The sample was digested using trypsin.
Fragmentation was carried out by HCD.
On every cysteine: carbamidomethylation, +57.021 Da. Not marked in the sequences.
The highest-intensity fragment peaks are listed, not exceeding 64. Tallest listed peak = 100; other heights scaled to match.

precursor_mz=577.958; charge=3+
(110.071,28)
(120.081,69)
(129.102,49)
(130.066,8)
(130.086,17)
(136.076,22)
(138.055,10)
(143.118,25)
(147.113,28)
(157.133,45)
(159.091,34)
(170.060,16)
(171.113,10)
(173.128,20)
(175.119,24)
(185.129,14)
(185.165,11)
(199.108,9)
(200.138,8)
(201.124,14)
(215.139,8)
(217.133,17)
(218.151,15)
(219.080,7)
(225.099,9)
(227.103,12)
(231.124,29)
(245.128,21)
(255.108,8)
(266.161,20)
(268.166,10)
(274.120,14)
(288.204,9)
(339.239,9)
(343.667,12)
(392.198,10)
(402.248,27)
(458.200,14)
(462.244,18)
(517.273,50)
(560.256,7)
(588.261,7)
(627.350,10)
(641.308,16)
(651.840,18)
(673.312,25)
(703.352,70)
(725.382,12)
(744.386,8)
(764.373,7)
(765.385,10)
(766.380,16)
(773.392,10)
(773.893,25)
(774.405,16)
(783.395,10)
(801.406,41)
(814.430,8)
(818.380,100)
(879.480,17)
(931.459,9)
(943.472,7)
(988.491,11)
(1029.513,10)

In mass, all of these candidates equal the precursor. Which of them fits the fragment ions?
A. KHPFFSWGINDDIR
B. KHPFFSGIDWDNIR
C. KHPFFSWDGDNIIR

KHPFFSGIDWDNIR, listed as B. Matched b and y ions per candidate: 5 for A, 12 for B and 5 for C.

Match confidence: firm
Matched peaks: 175.119 is y1, 288.204 is y2, 402.248 is y3, 517.273 is y4, 703.352 is y5, 818.380 is y6, 931.459 is y7, 988.491 is y8, 266.161 is b2, 744.386 is b6, 801.406 is b7, 1029.513 is b9, 343.667 is y5-NH3 2+, 783.395 is b7-H2O, 392.198 is b7-H2O 2+, 143.118 is int GI-CO, 171.113 is int GI, 217.133 is int PF-CO, 245.128 is int PF, 110.071 is immonium H, 120.081 is immonium F, 159.091 is immonium W